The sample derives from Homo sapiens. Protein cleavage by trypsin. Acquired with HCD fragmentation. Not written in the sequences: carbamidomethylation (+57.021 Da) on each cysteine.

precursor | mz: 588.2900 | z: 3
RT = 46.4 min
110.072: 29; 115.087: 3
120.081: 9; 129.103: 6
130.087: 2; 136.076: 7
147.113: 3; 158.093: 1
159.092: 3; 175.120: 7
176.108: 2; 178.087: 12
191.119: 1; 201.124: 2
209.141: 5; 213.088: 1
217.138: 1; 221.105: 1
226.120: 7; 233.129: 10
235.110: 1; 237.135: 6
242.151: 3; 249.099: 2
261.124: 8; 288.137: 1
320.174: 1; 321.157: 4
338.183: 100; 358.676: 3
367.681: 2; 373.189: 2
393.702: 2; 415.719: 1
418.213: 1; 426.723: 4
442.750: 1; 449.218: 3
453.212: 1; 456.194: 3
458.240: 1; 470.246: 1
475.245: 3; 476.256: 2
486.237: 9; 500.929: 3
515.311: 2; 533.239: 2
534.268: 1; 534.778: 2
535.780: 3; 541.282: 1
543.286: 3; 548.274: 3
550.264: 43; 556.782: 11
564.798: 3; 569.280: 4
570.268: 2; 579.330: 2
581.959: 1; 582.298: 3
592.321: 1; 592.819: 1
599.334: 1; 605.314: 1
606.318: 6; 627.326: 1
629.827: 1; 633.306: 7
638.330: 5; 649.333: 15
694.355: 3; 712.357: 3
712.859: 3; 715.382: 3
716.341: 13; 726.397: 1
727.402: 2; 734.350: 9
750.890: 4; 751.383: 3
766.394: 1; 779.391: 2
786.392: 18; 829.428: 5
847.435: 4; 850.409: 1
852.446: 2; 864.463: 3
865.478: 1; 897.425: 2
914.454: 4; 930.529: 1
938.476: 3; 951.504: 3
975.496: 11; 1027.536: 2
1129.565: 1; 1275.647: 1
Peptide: (ac)-YGPQFTLQHVPDYR (prob. 99%)
Molecular formula: C82H115N21O23 | Theoretical neutral mass: 1761.8475 Da | Precursor mass error: +0.4 ppm | Matched intensity: 60% | Measured neutral mass: 1761.848 Da | Order taken from the database: P3-Q4
Explained peaks:
mz,ion
175.120,y1
338.183,y2
453.212,y3
550.264,y4
649.333,y5
786.392,y6
393.702,y6 2+
914.454,y7
1027.536,y8
564.798,y9 2+
1275.647,y10
638.330,y10 2+
750.890,y12 2+
500.929,y12 3+
779.391,y13 2+
158.093,y1-NH3
320.174,y2-H2O
321.157,y2-NH3
533.239,y4-NH3
897.425,y7-NH3
449.218,y7-NH3 2+
178.087,a1
235.110,a2
209.141,int HV-CO
213.088,int PD
226.120,int PQ
237.135,int HV
242.151,int LQ
373.189,int PQF
715.382,int PQFTLQ
110.072,immonium H
120.081,immonium F
136.076,immonium Y